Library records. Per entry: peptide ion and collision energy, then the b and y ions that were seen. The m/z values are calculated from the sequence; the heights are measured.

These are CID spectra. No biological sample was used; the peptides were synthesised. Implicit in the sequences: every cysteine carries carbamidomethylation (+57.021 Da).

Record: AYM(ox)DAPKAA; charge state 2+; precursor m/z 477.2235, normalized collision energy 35
161.092:90 [y2] 235.108:220 [b2] 289.187:80 [y3] 360.173:999 [y7^2] 382.143:250 [b3] 386.240:829 [y4]
397.181:120 [b7^2] 432.700:420 [b8^2] 441.705:210 [y8^2] 457.277:310 [y5] 497.170:140 [b4] 568.207:519 [b5]
572.304:869 [y6] 665.260:50 [b6] 719.339:819 [y7] 793.355:170 [b7] 864.392:60 [b8]

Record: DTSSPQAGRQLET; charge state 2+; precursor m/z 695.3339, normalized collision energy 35
217.082:20 [b2] 249.108:20 [y2] 362.192:10 [y3] 391.146:20 [b4] 450.712:10 [b9^2] 488.199:20 [b5]
490.251:20 [y4] 500.265:170 [y9^2] 514.741:30 [b10^2] 543.781:40 [y10^2] 571.283:80 [b11^2] 587.297:90 [y11^2]
616.257:90 [b6] 635.805:999 [b12^2] 637.820:150 [y12^2] 646.352:50 [y5] 687.294:380 [b7] 703.373:100 [y6]
744.316:20 [b8] 774.410:150 [y7] 900.417:70 [b9] 902.469:30 [y8] 999.522:190 [y9] 1028.476:70 [b10]
1086.554:30 [y10] 1141.560:170 [b11]

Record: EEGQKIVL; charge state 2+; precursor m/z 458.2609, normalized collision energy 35
132.102:314 [y1] 231.170:999 [y2] 259.092:143 [b2] 329.218:86 [y6^2] 343.179:29 [b6^2] 344.254:86 [y3]
392.714:913 [b7^2] 393.740:285 [y7^2] 444.173:200 [b4] 472.349:428 [y4] 572.267:57 [b5] 600.408:29 [y5]
657.429:342 [y6] 685.352:314 [b6] 784.420:799 [b7] 786.472:57 [y7]

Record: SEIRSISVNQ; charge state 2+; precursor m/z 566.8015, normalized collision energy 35
217.082:100 [b2] 261.119:480 [y2] 330.166:60 [b3] 360.188:70 [y3] 387.211:20 [b7^2] 402.222:10 [y7^2]
436.745:20 [b8^2] 447.220:410 [y4] 458.764:460 [y8^2] 486.267:130 [b4] 493.767:110 [b9^2] 523.285:20 [y9^2]
560.304:30 [y5] 573.299:30 [b5] 647.336:50 [y6] 686.383:599 [b6] 773.415:170 [b7] 803.437:160 [y7]
872.484:999 [b8] 916.521:120 [y8] 986.527:350 [b9]

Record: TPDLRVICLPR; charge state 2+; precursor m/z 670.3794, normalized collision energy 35
272.172:10 [y2] 457.274:10 [y7^2] 513.816:999 [y8^2] 545.286:20 [y4] 571.329:150 [y9^2] 583.320:20 [b5]
619.856:10 [y10^2] 658.370:20 [y5] 757.439:50 [y6] 1068.587:20 [b9]

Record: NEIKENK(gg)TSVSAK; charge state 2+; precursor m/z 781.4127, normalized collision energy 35
244.093:80 [b2] 305.182:140 [y3] 357.177:240 [b3] 404.250:50 [y4] 485.272:40 [b4] 485.751:10 [b7^2]
491.282:120 [y5] 536.275:20 [b8^2] 539.280:30 [y9^2] 592.330:160 [y6] 603.328:450 [y10^2] 614.314:120 [b5]
629.325:20 [b10^2] 659.870:999 [y11^2] 672.841:40 [b11^2] 708.360:110 [b12^2] 724.391:340 [y12^2] 728.357:90 [b6]
834.468:90 [y7] 948.511:330 [y8] 970.495:100 [b7] 1071.543:70 [b8] 1077.553:500 [y9] 1158.575:40 [b9]
1205.648:320 [y10] 1257.643:160 [b10] 1318.733:50 [y11] 1344.675:50 [b11] 1415.713:40 [b12]